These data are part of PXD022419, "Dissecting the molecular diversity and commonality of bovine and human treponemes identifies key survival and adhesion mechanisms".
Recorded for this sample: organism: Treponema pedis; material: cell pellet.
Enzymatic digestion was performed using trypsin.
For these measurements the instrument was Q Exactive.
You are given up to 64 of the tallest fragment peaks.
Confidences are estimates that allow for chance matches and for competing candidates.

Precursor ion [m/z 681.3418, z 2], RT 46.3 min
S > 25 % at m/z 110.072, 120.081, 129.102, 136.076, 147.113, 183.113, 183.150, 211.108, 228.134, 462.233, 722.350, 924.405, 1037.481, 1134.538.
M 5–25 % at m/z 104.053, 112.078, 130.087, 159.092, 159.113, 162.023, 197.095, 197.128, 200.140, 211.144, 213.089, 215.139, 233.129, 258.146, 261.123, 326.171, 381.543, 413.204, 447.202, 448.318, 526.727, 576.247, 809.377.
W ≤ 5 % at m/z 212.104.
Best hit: INPIDSPYWEK - high, 99%
Mods: none; Chemical formula: C64H92N14O19; Error: +2.0 ppm; Cleavages seen: 7 of 10; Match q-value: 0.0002; Order taken from the database: I1-N2, P7-Y8, W9-E10
Labelled peaks:
129.10 y1-H2O
130.09 y1-NH3
136.08 imm Y
147.11 y1
159.09 imm W
183.15 PI-CO internal
200.14 a2
211.11 b2-NH3
211.14 PI internal
212.10 NP internal
228.13 b2
233.13 PY-CO internal
258.15 y2-H2O
261.12 PY internal
326.17 PID internal
413.20 PIDS internal
447.20 PYW internal
462.23 y3
722.35 y5
809.38 y6
924.41 y7
1037.48 y8
1134.54 y9